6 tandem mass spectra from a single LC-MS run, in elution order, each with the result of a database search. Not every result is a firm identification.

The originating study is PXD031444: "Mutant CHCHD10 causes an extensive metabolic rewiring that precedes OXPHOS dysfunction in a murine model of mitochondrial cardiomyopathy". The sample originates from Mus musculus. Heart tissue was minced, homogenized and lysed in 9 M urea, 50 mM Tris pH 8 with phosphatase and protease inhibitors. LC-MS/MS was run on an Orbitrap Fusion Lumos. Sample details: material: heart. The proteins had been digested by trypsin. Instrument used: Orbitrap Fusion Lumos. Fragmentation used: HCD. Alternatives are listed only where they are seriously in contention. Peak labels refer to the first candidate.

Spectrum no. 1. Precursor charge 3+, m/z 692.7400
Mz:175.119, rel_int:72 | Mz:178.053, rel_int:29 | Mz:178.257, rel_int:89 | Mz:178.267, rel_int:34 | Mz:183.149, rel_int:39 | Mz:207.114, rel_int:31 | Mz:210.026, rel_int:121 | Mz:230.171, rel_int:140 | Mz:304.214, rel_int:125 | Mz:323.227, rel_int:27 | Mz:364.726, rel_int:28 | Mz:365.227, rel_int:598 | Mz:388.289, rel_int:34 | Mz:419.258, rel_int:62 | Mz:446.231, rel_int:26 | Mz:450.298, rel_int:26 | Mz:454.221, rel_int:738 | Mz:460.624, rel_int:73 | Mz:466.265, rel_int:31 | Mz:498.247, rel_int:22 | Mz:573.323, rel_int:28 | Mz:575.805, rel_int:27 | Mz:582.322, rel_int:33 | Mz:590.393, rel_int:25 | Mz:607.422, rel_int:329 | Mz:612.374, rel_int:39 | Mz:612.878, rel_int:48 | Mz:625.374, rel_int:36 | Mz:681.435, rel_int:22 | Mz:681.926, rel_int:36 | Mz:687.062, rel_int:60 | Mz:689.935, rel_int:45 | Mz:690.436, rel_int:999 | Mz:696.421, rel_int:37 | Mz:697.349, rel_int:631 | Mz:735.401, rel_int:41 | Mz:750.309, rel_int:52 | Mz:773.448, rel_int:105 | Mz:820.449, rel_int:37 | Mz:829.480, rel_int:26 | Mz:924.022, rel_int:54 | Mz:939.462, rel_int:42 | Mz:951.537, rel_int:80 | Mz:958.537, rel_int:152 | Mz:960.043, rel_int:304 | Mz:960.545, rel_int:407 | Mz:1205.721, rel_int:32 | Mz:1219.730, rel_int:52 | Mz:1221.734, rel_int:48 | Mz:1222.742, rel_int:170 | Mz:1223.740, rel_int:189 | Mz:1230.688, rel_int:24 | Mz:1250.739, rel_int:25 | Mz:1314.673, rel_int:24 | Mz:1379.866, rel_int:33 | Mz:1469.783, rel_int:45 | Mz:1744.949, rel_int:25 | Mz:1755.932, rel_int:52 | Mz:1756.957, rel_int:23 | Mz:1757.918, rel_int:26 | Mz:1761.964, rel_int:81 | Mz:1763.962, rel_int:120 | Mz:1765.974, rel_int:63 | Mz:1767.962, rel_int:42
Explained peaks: y1 at 175.119, y2 at 607.422, y2(2+) at 304.214, y6 at 1379.866, y6(2+) at 690.436, y6(3+) at 460.624, y8(2+) at 829.480, b1 at 419.258, b2 at 582.322, b3 at 697.349, b7 at 1469.783, b7(2+) at 735.401, y2-17 at 590.393, y6-18(2+) at 681.435, y6-17(2+) at 681.926, precursor-17(3+) at 687.062, int. DPQK[TMTpro] at 773.448
Putative peptide: [TMTpro]-NYDPQK[TMTpro]DK[TMTpro]R
Posterior probability: 99%
PTMs: a TMTpro tag on the N-terminus, a TMTpro tag on K6 and a TMTpro tag on K8 | Share of listed intensity explained: 38% | Backbone bonds with an ion: 5 of 8 | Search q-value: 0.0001 | Protein's organism: Mus musculus | Observed mass: 2075.198 Da

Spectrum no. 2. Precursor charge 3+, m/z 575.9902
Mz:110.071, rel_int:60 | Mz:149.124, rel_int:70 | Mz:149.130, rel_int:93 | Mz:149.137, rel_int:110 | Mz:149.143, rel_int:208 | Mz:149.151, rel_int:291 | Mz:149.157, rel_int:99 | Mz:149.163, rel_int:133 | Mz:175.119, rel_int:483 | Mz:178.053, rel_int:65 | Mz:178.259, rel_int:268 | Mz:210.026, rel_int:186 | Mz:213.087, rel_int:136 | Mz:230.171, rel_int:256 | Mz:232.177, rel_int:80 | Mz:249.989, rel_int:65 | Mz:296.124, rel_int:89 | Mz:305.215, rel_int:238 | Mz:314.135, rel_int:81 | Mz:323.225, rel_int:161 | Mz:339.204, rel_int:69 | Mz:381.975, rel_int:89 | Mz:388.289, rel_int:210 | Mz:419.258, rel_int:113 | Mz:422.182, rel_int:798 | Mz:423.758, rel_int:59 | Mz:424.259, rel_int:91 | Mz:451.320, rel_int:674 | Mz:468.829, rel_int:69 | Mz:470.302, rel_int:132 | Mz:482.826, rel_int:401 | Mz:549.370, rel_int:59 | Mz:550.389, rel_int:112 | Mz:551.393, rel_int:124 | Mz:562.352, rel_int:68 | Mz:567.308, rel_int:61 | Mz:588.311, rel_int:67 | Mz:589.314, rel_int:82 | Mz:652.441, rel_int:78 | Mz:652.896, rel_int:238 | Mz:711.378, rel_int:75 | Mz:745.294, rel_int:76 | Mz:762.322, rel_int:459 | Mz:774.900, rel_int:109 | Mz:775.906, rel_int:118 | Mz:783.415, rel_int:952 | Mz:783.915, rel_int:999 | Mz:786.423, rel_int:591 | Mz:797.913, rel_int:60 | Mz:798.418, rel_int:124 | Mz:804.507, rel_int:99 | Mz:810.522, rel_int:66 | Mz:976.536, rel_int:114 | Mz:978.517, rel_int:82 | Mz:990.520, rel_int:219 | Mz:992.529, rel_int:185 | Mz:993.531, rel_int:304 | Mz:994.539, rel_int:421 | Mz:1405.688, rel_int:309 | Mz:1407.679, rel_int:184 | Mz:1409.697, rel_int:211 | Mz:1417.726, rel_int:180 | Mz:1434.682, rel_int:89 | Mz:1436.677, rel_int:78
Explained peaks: y1 at 175.119, y3 at 422.182, y6 at 762.322, b1 at 419.258, b3(2+) at 482.826, b6(2+) at 652.896, y6-17 at 745.294, intact tag at 305.215
Putative peptide: [TMTpro]-NLK[TMTpro]PQDSC[Carbamidomethyl]R
Posterior probability: 95%
PTMs: a TMTpro tag on the N-terminus, a TMTpro tag on K3 and carbamidomethylation on C8 | Share of listed intensity explained: 22% | Backbone bonds with an ion: 4 of 8 | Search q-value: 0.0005 | Protein's organism: Mus musculus | Observed mass: 1724.949 Da

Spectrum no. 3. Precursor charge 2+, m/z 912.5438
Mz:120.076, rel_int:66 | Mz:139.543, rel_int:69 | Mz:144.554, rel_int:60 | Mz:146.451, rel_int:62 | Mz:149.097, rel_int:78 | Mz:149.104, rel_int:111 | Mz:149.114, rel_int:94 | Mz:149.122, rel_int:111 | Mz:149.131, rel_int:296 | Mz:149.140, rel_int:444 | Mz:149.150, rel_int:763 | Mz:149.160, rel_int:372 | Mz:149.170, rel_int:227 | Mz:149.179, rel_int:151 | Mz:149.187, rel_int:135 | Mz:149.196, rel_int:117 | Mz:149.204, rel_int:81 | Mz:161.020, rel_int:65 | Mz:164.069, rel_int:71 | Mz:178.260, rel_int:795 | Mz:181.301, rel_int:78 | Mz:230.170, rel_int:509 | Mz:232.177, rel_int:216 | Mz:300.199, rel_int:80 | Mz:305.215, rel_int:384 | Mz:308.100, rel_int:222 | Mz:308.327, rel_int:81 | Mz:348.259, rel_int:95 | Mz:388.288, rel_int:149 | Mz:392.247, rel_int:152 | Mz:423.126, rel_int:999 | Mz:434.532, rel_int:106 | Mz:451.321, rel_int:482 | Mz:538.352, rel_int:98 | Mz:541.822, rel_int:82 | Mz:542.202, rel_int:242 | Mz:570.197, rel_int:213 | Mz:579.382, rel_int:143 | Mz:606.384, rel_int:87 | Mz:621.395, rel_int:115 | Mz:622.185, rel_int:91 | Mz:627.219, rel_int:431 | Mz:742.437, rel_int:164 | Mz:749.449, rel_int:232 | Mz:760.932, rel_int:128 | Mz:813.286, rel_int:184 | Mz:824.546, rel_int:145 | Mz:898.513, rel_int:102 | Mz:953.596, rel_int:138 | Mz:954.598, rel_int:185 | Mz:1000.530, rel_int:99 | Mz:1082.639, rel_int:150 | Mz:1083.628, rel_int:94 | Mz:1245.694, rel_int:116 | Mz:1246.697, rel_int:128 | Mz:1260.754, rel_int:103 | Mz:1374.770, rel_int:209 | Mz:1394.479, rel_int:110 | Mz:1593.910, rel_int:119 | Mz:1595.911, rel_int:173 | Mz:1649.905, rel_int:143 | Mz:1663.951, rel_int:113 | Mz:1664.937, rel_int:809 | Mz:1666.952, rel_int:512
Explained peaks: y1 at 451.321, y2 at 579.382, y3 at 742.437, y5 at 1000.530, b1 at 392.247, b2 at 824.546, b3 at 953.596, b4 at 1082.639, b4(2+) at 541.822, b5 at 1245.694, intact tag at 305.215, b5 isotope at 1246.697
Putative peptide: [TMTpro]-SK[TMTpro]EEYQK[TMTpro]
Posterior probability: 90%
PTMs: a TMTpro tag on the N-terminus, a TMTpro tag on K2 and a TMTpro tag on K7 | Share of listed intensity explained: 16% | Backbone bonds with an ion: 6 of 6 | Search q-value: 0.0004 | Protein's organism: Mus musculus | Observed mass: 1823.073 Da

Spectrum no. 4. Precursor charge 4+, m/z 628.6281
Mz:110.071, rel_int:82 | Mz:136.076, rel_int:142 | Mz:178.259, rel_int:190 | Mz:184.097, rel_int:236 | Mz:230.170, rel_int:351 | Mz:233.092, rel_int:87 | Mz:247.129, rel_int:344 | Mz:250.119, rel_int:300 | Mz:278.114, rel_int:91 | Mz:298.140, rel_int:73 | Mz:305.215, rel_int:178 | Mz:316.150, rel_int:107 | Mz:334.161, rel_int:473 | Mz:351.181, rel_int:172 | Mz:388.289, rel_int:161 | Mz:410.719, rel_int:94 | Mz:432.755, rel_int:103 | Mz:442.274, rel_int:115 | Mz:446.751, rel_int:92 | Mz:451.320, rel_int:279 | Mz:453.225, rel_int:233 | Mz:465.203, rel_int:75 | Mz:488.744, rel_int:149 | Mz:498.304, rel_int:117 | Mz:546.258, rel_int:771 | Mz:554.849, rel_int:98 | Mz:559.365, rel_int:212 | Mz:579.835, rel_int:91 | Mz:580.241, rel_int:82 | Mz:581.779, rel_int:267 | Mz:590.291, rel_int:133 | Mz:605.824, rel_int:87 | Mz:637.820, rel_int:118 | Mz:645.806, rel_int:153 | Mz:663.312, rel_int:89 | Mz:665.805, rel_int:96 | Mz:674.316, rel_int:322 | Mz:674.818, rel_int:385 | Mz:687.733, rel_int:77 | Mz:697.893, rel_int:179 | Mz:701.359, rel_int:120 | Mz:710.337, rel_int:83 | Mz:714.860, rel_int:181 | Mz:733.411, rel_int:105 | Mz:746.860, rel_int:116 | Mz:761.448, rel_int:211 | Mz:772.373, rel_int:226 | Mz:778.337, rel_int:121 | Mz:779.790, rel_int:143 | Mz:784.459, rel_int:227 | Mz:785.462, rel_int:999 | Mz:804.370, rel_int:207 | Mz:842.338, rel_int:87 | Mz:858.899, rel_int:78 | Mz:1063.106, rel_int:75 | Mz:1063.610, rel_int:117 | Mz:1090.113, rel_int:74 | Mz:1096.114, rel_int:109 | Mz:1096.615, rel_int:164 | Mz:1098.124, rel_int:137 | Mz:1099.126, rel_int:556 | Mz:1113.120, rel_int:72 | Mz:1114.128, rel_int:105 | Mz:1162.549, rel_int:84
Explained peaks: y1 at 451.320, y4(2+) at 559.365, b3(2+) at 498.304, b4(2+) at 554.849, b7(2+) at 697.893, b8(2+) at 733.411, b10(3+) at 687.733, Imm-Y at 136.076, intact tag at 305.215
Putative peptide: [TMTpro]-EK[TMTpro]ELGNDAYK[TMTpro]K[TMTpro]
Posterior probability: 90%
PTMs: a TMTpro tag on the N-terminus, a TMTpro tag on K2, a TMTpro tag on K10 and a TMTpro tag on K11 | Share of listed intensity explained: 12% | Backbone bonds with an ion: 5 of 10 | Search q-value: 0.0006 | Protein's organism: Mus musculus | Observed mass: 2510.483 Da

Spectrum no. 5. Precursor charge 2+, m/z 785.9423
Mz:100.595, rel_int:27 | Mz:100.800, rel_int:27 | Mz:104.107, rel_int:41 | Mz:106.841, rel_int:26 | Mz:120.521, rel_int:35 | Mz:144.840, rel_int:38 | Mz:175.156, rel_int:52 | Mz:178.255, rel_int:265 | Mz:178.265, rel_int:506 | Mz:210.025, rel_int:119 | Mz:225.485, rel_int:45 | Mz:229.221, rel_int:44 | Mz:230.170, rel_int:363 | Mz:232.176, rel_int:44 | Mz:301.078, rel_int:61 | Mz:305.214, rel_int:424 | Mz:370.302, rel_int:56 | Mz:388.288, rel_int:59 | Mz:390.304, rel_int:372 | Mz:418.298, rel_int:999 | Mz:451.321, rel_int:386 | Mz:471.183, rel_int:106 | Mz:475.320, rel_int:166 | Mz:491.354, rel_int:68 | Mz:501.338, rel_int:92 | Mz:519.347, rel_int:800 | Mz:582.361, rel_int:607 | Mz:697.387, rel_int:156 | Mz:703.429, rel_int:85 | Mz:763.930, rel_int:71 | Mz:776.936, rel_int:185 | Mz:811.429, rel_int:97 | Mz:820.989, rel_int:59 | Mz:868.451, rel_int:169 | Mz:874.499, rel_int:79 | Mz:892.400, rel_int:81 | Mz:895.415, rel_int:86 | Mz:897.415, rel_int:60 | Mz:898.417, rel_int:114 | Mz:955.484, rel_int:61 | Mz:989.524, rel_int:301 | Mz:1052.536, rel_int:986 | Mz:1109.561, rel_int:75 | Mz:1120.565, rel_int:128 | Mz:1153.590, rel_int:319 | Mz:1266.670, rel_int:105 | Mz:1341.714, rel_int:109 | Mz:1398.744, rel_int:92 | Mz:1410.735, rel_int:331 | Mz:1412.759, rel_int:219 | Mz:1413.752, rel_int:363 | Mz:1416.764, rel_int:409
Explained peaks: y1 at 451.321, y2 at 582.361, y3 at 697.387, y4 at 811.429, y5 at 868.451, y6 at 955.484, y7 at 1052.536, y8 at 1153.590, b1 at 418.298, b2 at 519.347, b4 at 703.429, b6 at 874.499, b7 at 989.524, b8 at 1120.565, b2-18 at 501.338, a1 at 390.304, a2 at 491.354, precursor-18(2+) at 776.936, int. PSGND at 471.183, intact tag at 305.214
Putative peptide: [TMTpro]-LTPSGNDMK[TMTpro]
Posterior probability: 99%
PTMs: a TMTpro tag on the N-terminus and a TMTpro tag on K9 | Share of listed intensity explained: 61% | Backbone bonds with an ion: 8 of 8 | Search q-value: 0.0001 | Protein's organism: Mus musculus | Observed mass: 1569.870 Da

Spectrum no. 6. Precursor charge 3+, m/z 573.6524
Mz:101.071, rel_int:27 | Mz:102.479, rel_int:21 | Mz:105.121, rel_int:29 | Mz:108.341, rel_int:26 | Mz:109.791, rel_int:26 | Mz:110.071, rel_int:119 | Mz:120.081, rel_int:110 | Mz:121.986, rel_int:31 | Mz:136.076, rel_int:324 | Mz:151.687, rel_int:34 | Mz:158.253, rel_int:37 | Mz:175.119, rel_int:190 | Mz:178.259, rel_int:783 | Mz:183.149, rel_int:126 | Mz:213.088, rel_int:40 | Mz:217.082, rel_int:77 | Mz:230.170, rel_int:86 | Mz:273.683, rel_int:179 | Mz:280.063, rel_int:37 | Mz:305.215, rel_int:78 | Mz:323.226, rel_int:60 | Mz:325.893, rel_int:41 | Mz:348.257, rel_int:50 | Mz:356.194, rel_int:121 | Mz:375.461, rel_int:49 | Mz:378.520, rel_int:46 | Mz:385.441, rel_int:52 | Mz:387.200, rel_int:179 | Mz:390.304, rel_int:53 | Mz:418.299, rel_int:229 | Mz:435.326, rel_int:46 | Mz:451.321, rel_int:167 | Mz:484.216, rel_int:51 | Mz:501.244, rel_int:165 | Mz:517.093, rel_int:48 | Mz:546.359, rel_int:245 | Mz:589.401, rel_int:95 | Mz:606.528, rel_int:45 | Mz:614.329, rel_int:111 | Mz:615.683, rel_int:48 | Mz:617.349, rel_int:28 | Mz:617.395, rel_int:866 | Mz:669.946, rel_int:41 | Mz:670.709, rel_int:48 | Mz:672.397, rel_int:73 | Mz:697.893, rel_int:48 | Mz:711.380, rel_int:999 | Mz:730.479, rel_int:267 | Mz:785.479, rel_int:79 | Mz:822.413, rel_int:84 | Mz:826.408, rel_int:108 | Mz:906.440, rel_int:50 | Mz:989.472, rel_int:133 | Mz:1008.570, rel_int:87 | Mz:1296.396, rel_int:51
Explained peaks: y1 at 175.119, y3 at 387.200, y4 at 501.244, y5 at 614.329, y6 at 711.380, y6(2+) at 356.194, y7 at 826.408, y8 at 989.472, b1 at 418.299, b2 at 546.359, b3 at 617.395, b4 at 730.479, b6 at 1008.570, y4-17 at 484.216, a1 at 390.304, a3 at 589.401, int. DP at 213.088, Imm-Q at 101.071, Imm-Y at 136.076, intact tag at 305.215
Putative peptide: [TMTpro]-LQALYDPINPDR
Posterior probability: 65%
Competing matches: [TMTpro]-IQALYDPINPDR (35%)
I/L variants: identical fragment masses.
Observed mass: 1717.935 Da